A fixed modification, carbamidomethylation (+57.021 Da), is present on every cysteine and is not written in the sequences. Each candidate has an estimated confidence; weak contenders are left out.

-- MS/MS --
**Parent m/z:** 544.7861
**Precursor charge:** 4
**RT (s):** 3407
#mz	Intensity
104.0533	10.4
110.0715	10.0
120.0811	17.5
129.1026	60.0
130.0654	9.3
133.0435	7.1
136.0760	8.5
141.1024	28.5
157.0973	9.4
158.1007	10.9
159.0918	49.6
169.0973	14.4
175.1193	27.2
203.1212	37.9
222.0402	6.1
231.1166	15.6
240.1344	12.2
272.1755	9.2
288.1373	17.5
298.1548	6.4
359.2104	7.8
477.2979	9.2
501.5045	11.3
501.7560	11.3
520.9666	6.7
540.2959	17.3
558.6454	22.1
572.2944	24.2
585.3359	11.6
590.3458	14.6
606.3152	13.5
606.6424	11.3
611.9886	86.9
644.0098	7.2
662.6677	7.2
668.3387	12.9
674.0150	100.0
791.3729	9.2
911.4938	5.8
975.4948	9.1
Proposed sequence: [+43.0058]-LWCNSHRPELVRPALER 0.90
Formula: C94H150N32O26S; Explained intensity: 59%; Source protein: Aldo-keto reductase family 1 member C1 (AKR1C1, Q04828); Position in protein: 85-101; Observed mass: 2175.115 Da; Order not shown by the fragments: N4-R7, P8-E9, L10-R12, P13-E16
Fragment assignments: 175.12 y1 | 585.34 y5 | 477.30 y8++ | 590.35 y10++ | 558.65 y14+++ | 611.99 y15+++ | 674.02 y16+++ | 157.10 b1 | 129.10 a1 | 141.10 int. PA-CO | 169.10 int. PA | 110.07 imm(H) | 133.04 imm(C(cam)) | 159.09 imm(W)

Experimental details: Derived from Homo sapiens. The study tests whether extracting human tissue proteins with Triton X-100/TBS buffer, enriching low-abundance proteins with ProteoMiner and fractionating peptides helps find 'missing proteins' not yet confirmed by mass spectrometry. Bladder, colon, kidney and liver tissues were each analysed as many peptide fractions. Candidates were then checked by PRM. Recorded for this sample: material: liver tissue; method: LC-MS/MS, Q Exactive HF. Protease for the digest: trypsin. Ions fragmented via HCD.